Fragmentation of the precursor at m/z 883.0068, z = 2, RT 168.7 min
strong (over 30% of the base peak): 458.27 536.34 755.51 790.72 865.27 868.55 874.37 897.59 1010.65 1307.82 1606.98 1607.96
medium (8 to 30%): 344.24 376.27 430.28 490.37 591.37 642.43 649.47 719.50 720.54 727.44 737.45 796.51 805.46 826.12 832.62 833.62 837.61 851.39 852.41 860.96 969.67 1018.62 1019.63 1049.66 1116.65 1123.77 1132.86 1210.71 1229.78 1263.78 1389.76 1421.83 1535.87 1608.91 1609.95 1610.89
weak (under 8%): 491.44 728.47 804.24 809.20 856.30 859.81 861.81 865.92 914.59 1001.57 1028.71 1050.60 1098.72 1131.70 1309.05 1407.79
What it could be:
#1 (tmt)-NNPSLITFLC(cam)K(tmt), 0.99
Modified residues: a TMT 6/10/11-plex tag on the N-terminus, carbamidomethylation on C10 and a TMT 6/10/11-plex tag on K11
Elemental formula: C74[13C]8H135N17[15N]2O21S
Precursor mass error: -1.1 ppm
Backbone bonds with an ion: 10 of 10
Species: Homo sapiens
Neutral mass: 1763.999 Da
Residues whose order the peaks leave open: none
Assigned peaks: 344.24 -> b1+, 376.27 -> y1+, 430.28 -> a2+, 458.27 -> b2+, 536.34 -> y2+, 642.43 -> b4+, 649.47 -> y3+, 727.44 -> a5+, 737.45 -> b5-H2O+, 755.51 -> b5+, 796.51 -> y4+, 868.55 -> b6+, 874.37 -> precursor-H2O++, 897.59 -> y5+, 969.67 -> b7+, 1010.65 -> y6+, 1098.72 -> b8-H2O+, 1116.65 -> b8+, 1123.77 -> y7+, 1210.71 -> y8+, 1229.78 -> b9+, 1307.82 -> y9+, 1389.76 -> b10+, 1421.83 -> y10+

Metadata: Sample from Homo sapiens. The protease here was trypsin. The mass spectrometer used was Orbitrap Fusion Lumos, with CID as the fragmentation method. MS2 resolution: low (0.5 m/z tolerance).